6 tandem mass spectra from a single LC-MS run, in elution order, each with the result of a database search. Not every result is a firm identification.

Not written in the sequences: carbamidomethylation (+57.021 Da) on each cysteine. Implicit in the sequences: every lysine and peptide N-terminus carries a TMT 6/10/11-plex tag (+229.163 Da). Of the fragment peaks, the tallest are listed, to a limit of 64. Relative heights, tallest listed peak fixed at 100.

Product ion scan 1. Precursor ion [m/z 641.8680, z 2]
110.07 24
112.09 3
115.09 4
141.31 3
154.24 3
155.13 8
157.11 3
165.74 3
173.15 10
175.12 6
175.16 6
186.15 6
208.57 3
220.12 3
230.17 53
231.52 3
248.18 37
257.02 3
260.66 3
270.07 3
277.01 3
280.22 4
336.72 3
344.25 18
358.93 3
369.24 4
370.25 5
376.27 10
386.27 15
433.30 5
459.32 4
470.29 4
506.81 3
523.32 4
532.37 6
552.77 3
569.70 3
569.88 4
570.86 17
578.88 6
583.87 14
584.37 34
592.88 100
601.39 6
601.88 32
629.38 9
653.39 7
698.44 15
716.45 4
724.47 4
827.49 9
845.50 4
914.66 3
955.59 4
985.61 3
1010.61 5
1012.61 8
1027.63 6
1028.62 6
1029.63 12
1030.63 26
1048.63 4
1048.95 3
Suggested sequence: RTPS(+79.97)VGK
Posterior probability: 90%
Other candidates: RT(+79.97)PSVGK [10%]
The peaks do not settle the modification site.
Precursor mass error: +0.2 ppm | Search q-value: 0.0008
Annotated peaks under the best match:
110.07 24 ?
112.09 3 imm. R-NH3
115.09 4 ?
141.31 3 ?
154.24 3 ?
155.13 8 ?
157.11 3 ?
165.74 3 ?
173.15 10 ?
175.12 6 ?
175.16 6 ?
186.15 6 ?
208.57 3 ?
220.12 3 ?
230.17 53 whole tag
231.52 3 ?
248.18 37 ?
257.02 3 ?
260.66 3 ?
270.07 3 ?
277.01 3 ?
280.22 4 ?
336.72 3 ?
344.25 18 ?
358.93 3 ?
369.24 4 ?
370.25 5 ?
376.27 10 y1
386.27 15 b1
433.30 5 y2
459.32 4 a2
470.29 4 b2-NH3
506.81 3 ?
523.32 4 ?
532.37 6 y3
552.77 3 ?
569.70 3 ?
569.88 4 ?
570.86 17 ?
578.88 6 ?
583.87 14 ?
584.37 34 b3
592.88 100 p-H3PO4²⁺
601.39 6 y4-H3PO4
601.88 32 ?
629.38 9 ?
653.39 7 b4-H3PO4
698.44 15 y5-H3PO4
716.45 4 ?
724.47 4 ?
827.49 9 ?
845.50 4 ?
914.66 3 ?
955.59 4 ?
985.61 3 ?
1010.61 5 ?
1012.61 8 ?
1027.63 6 ?
1028.62 6 ?
1029.63 12 ?
1030.63 26 ?
1048.63 4 ?
1048.95 3 ?

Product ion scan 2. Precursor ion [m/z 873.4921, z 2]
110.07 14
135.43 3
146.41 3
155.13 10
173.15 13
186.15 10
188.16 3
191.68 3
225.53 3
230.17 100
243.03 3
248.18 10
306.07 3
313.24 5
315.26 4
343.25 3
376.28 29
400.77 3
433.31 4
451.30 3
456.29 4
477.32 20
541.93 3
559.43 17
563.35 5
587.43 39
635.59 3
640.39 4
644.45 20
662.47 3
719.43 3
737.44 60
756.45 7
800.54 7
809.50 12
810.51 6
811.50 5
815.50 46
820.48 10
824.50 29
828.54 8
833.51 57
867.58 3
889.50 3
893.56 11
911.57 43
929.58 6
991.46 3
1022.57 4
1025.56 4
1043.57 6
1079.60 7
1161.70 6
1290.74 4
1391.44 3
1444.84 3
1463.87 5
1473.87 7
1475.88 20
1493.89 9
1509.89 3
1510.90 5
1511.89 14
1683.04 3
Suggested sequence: KGPST(+79.97)PYTK
Posterior probability: 99%
Other candidates: -
Precursor mass error: -2.1 ppm | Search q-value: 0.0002
Annotated peaks:
110.07 14 ?
135.43 3 ?
146.41 3 ?
155.13 10 ?
173.15 13 ?
186.15 10 ?
188.16 3 ?
191.68 3 ?
225.53 3 ?
230.17 100 whole tag
243.03 3 ?
248.18 10 ?
306.07 3 ?
313.24 5 ?
315.26 4 ?
343.25 3 ?
376.28 29 y1
400.77 3 ?
433.31 4 ?
451.30 3 ?
456.29 4 b5-H3PO4²⁺
477.32 20 y2
541.93 3 ?
559.43 17 a1
563.35 5 ?
587.43 39 b1
635.59 3 ?
640.39 4 y3
644.45 20 b2
662.47 3 ?
719.43 3 y4-H2O
737.44 60 y4
756.45 7 ?
800.54 7 a4
809.50 12 ?
810.51 6 b4-H2O
811.50 5 ?
815.50 46 ?
820.48 10 y5-H3PO4
824.50 29 p-H3PO4²⁺
828.54 8 b4
833.51 57 ?
867.58 3 ?
889.50 3 ?
893.56 11 ?
911.57 43 b5-H3PO4
929.58 6 ?
991.46 3 ?
1022.57 4 ?
1025.56 4 ?
1043.57 6 ?
1079.60 7 ?
1161.70 6 ?
1290.74 4 ?
1391.44 3 ?
1444.84 3 ?
1463.87 5 ?
1473.87 7 ?
1475.88 20 ?
1493.89 9 ?
1509.89 3 ?
1510.90 5 ?
1511.89 14 ?
1683.04 3 ?

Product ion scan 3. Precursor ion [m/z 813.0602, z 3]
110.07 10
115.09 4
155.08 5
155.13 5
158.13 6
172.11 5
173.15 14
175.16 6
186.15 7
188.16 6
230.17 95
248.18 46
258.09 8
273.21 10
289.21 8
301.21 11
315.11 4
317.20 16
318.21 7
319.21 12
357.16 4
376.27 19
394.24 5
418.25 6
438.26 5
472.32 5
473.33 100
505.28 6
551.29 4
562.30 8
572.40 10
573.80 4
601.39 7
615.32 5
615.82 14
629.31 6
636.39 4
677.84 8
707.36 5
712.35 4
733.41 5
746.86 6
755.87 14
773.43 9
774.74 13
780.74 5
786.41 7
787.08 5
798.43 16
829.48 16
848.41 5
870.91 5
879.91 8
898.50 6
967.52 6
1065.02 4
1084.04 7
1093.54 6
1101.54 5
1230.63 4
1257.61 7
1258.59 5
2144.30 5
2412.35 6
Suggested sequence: STSGPRPGCQPSS(+79.97)PCVPK
Posterior probability: 75%
Other candidates: STSGPRPGCQPS(+79.97)SPCVPK [25%]
The peaks do not settle the modification site.
Annotated peaks under the best match:
110.07 10 ?
115.09 4 ?
155.08 5 ?
155.13 5 ?
158.13 6 ?
172.11 5 ?
173.15 14 ?
175.16 6 ?
186.15 7 ?
188.16 6 ?
230.17 95 whole tag
248.18 46 ?
258.09 8 ?
273.21 10 ?
289.21 8 a1
301.21 11 ?
315.11 4 int PGC
317.20 16 b1
318.21 7 ?
319.21 12 ?
357.16 4 int PCV
376.27 19 y1
394.24 5 ?
418.25 6 b2
438.26 5 ?
472.32 5 ?
473.33 100 y2
505.28 6 b3
551.29 4 ?
562.30 8 b4
572.40 10 y3
573.80 4 ?
601.39 7 ?
615.32 5 ?
615.82 14 ?
629.31 6 b10²⁺
636.39 4 ?
677.84 8 b11²⁺
707.36 5 ?
712.35 4 b12-H2O²⁺
733.41 5 ?
746.86 6 ?
755.87 14 b13-H3PO4²⁺
773.43 9 ?
774.74 13 ?
780.74 5 ?
786.41 7 ?
787.08 5 ?
798.43 16 b6-NH3
829.48 16 y5
848.41 5 ?
870.91 5 ?
879.91 8 ?
898.50 6 y6-H3PO4
967.52 6 ?
1065.02 4 ?
1084.04 7 ?
1093.54 6 ?
1101.54 5 ?
1230.63 4 ?
1257.61 7 b10
1258.59 5 ?
2144.30 5 ?
2412.35 6 ?

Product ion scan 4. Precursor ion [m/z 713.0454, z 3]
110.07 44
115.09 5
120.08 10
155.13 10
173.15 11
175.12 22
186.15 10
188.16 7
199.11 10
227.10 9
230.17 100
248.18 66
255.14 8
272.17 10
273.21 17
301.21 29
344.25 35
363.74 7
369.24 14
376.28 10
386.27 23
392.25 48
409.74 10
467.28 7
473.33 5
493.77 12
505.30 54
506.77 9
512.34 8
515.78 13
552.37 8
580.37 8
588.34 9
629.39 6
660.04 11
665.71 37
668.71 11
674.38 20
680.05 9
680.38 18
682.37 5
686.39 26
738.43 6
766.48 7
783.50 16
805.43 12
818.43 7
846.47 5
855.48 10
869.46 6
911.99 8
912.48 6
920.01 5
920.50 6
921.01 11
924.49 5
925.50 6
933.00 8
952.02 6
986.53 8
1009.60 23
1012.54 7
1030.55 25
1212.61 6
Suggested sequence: RPESFTT(+79.97)PEGPKPR
Posterior probability: 95%
Other candidates: -
Precursor mass error: +0.4 ppm
Annotated peaks:
110.07 44 ?
115.09 5 ?
120.08 10 imm. F
155.13 10 ?
173.15 11 ?
175.12 22 y1
186.15 10 ?
188.16 7 ?
199.11 10 ?
227.10 9 ?
230.17 100 whole tag
248.18 66 ?
255.14 8 y2-NH3
272.17 10 y2
273.21 17 ?
301.21 29 ?
344.25 35 ?
363.74 7 y4²⁺
369.24 14 ?
376.28 10 ?
386.27 23 b1
392.25 48 y5²⁺
409.74 10 ?
467.28 7 ?
473.33 5 ?
493.77 12 ?
505.30 54 y7²⁺
506.77 9 ?
512.34 8 int GPK
515.78 13 b7-H3PO4²⁺
552.37 8 int PKP
580.37 8 ?
588.34 9 ?
629.39 6 ?
660.04 11 ?
665.71 37 ?
668.71 11 ?
674.38 20 ?
680.05 9 ?
680.38 18 p-H3PO4³⁺
682.37 5 b4-NH3
686.39 26 ?
738.43 6 int PEGPK
766.48 7 y5-NH3
783.50 16 y5
805.43 12 ?
818.43 7 ?
846.47 5 b5
855.48 10 ?
869.46 6 ?
911.99 8 ?
912.48 6 ?
920.01 5 ?
920.50 6 ?
921.01 11 ?
924.49 5 ?
925.50 6 ?
933.00 8 ?
952.02 6 ?
986.53 8 ?
1009.60 23 y7
1012.54 7 ?
1030.55 25 b7-H3PO4
1212.61 6 ?

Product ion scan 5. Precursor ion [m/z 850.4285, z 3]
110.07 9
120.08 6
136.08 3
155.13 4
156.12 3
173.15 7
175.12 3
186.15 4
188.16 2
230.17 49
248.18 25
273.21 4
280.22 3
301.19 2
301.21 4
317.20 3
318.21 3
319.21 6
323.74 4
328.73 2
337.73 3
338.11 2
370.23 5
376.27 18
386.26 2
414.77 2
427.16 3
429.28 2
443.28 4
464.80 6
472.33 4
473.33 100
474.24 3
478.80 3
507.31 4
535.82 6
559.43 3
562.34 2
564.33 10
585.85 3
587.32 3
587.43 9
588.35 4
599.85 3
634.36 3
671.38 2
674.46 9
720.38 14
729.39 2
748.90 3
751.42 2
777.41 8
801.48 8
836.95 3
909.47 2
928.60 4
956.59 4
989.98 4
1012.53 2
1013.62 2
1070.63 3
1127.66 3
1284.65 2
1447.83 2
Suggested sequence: KSPGGAGGGAS(+79.97)GDGGFYDPK
Posterior probability: 99%
Other candidates: -
Precursor mass error: +2.7 ppm
Annotated peaks:
110.07 9 ?
120.08 6 imm. F
136.08 3 imm. Y
155.13 4 ?
156.12 3 ?
173.15 7 ?
175.12 3 ?
186.15 4 ?
188.16 2 ?
230.17 49 whole tag
248.18 25 ?
273.21 4 ?
280.22 3 ?
301.19 2 ?
301.21 4 ?
317.20 3 ?
318.21 3 ?
319.21 6 ?
323.74 4 ?
328.73 2 b2-H2O²⁺
337.73 3 b2²⁺
338.11 2 ?
370.23 5 ?
376.27 18 y1
386.26 2 b3²⁺
414.77 2 b4²⁺
427.16 3 ?
429.28 2 ?
443.28 4 b5²⁺
464.80 6 ?
472.33 4 ?
473.33 100 y2
474.24 3 ?
478.80 3 b6²⁺
507.31 4 b7²⁺
535.82 6 b8²⁺
559.43 3 a1
562.34 2 ?
564.33 10 b9²⁺
585.85 3 ?
587.32 3 ?
587.43 9 b1
588.35 4 y3
599.85 3 b10²⁺
634.36 3 b11-H3PO4²⁺
671.38 2 ?
674.46 9 b2
720.38 14 b13-H3PO4²⁺
729.39 2 ?
748.90 3 b14-H3PO4²⁺
751.42 2 y4
777.41 8 b15-H3PO4²⁺
801.48 8 ?
836.95 3 ?
909.47 2 ?
928.60 4 a6
956.59 4 b6
989.98 4 b18-H3PO4²⁺
1012.53 2 y7
1013.62 2 b7
1070.63 3 b8
1127.66 3 b9
1284.65 2 ?
1447.83 2 ?

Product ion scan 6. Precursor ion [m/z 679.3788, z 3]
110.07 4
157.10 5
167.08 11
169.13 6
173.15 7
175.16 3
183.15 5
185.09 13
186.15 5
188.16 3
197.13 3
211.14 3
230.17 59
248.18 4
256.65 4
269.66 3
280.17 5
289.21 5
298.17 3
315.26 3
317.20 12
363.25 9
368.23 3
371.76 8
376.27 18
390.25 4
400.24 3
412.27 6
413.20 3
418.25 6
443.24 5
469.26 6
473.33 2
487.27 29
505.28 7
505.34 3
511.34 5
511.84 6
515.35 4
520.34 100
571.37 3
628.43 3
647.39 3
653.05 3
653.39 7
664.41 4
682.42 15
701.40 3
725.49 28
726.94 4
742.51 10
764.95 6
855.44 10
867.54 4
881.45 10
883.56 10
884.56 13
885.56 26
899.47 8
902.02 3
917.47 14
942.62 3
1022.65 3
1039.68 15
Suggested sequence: STSPVT(+79.97)DPSIPIRK
Posterior probability: 95%
Other candidates: -
Precursor mass error: +1.2 ppm
Annotated peaks:
110.07 4 ?
157.10 5 int SP-CO
167.08 11 int SP-H2O
169.13 6 int PV-CO
173.15 7 ?
175.16 3 ?
183.15 5 int IP-CO
185.09 13 int SP
186.15 5 ?
188.16 3 ?
197.13 3 int PV
211.14 3 int IP
230.17 59 whole tag
248.18 4 ?
256.65 4 ?
269.66 3 ?
280.17 5 int PSI-H2O
289.21 5 a1
298.17 3 int PSI
315.26 3 ?
317.20 12 b1
363.25 9 y4-NH3²⁺
368.23 3 ?
371.76 8 y4²⁺
376.27 18 y1
390.25 4 a2
400.24 3 b2-H2O
412.27 6 ?
413.20 3 int DPSI
418.25 6 b2
443.24 5 ?
469.26 6 ?
473.33 2 ?
487.27 29 b3-H2O
505.28 7 b3
505.34 3 ?
511.34 5 y7-H2O²⁺
511.84 6 y7-H2O²⁺+i
515.35 4 y2-NH3
520.34 100 y7²⁺
571.37 3 ?
628.43 3 y3-NH3
647.39 3 ?
653.05 3 ?
653.39 7 ?
664.41 4 int PSIPIR
682.42 15 ?
701.40 3 b5
725.49 28 y4-NH3
726.94 4 ?
742.51 10 y4
764.95 6 ?
855.44 10 ?
867.54 4 ?
881.45 10 ?
883.56 10 ?
884.56 13 ?
885.56 26 ?
899.47 8 b7-H3PO4
902.02 3 ?
917.47 14 ?
942.62 3 y6
1022.65 3 y7-NH3
1039.68 15 y7

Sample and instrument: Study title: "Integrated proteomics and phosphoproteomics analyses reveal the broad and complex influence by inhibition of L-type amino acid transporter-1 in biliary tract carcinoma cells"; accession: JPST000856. Organism of origin: Homo sapiens. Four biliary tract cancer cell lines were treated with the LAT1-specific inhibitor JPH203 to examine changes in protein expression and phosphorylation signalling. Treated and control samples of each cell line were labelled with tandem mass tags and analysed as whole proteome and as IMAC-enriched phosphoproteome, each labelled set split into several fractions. Sample details: strain: HuCCT1; material: biliary tract cancer cells; extract: IMAC phosphopeptide enrichment. Protease: trypsin. Acquired on Q Exactive.